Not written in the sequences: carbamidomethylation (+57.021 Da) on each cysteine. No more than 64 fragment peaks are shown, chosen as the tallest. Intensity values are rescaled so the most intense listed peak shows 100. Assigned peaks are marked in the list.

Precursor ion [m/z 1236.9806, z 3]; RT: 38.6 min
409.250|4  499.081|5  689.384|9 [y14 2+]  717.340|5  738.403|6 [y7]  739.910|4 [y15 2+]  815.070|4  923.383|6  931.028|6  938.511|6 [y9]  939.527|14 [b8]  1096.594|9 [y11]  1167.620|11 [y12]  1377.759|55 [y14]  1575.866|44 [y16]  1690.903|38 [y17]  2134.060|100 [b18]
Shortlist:
  ILQEELGRPIESVYEYVDPTPIASASIAQVHGAR (90%)
Monoisotopic mass: 3707.9159 Da
Matched intensity: 91%
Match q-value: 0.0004
Residues whose order the peaks leave open: I1-R8, P9-V17, P21-I22, S24-A25, S26-I27, A28-R34

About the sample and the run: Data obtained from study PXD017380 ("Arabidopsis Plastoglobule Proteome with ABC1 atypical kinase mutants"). The sample comes from Arabidopsis thaliana. Sample details: strain: Col-0; time: 2.5 weeks growth; medium: soil, 16 hour photoperiod. Proteins were cut into peptides with trypsin. MS/MS acquired on Q Exactive.